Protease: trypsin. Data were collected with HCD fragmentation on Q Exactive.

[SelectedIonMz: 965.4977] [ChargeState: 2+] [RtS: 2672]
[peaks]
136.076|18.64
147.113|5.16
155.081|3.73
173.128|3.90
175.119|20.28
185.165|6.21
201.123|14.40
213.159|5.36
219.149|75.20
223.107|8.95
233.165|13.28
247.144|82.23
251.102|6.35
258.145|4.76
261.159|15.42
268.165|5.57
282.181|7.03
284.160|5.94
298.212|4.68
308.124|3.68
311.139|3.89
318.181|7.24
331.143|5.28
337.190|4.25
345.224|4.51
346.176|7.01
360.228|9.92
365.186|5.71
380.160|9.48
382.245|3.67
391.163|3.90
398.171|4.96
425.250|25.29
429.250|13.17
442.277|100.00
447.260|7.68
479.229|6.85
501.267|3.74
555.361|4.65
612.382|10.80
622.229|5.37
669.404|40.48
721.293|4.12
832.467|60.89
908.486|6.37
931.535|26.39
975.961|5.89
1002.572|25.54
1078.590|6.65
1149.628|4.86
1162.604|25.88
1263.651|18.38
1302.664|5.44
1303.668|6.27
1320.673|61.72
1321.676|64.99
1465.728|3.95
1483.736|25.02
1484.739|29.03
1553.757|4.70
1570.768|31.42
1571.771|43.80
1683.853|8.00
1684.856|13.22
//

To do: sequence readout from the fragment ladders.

With a charge of 2+, the precursor at m/z 965.4977 amounts to 1928.981 Da as a neutral molecule.

y series, C-terminal residue first, counted from water plus a proton (19.018):
y1 175.119: +156.101 = R
y3 345.224: +170.105 = a gap, perhaps A + V, or G + L/I
y4 442.277: +97.053 = P
y5 555.361: +113.084 = L/I
y6 612.382: +57.021 = G
y7 669.404: +57.022 = G
y8 832.467: +163.063 = Y
y9 931.535: +99.068 = V
y10 1002.572: +71.037 = A
y11 1162.604: +160.032 = C(+57.02)
y12 1263.651: +101.047 = T
y13 1320.673: +57.022 = G
y14 1483.736: +163.063 = Y
y15 1570.768: +87.032 = S
y16 1683.853: +113.085 = L/I
Whole peptide (MH+) minus the last y ion: 246.14 = a gap, perhaps F + V

b-ion ladder, read starting at the N-terminus, from a single proton (1.007):
b2 247.144: +246.137 = a gap, perhaps F + V
b3 360.228: +113.084 = L/I
b4 447.260: +87.032 = S

These singly charged ions give only part of the sequence: <gap 246.137>LSYGTC[+57.0215]AVYGGLP<gap 170.105>R. L is written for L/I.

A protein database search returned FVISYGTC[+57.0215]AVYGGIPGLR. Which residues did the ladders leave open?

FV accounts for the 246.137 gap (calc. 246.137).
GL accounts for the 170.105 gap (calc. 170.106).
Whole peptide: calculated 1928.982 Da, measured 1928.981.

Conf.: high, 99%
Matched peaks:
y1	175.119
y3	345.224
y4	442.277
y5	555.361
y6	612.382
y7	669.404
y8	832.467
y9	931.535
y10	1002.572
y11	1162.604
y12	1263.651
y13	1320.673
y14	1483.736
y15	1570.768
y16	1683.853
b2	247.144
b3	360.228
b4	447.260
y4-NH3	425.250
y13-H2O	1302.664
y14-H2O	1465.728
b4-H2O	429.250
a2	219.149
int PG	155.081
int IS-CO	173.128
int VI-CO	185.165
int IS	201.123
int VI	213.159
int SY-CO	223.107
int SY	251.102
int GIP	268.165
int SYG	308.124
int C[+57.0215]AV	331.143
Imm-Y	136.076
y13-H2O isotope	1303.668
y13 isotope	1321.676
y14 isotope	1484.739
y15 isotope	1571.771
y16 isotope	1684.856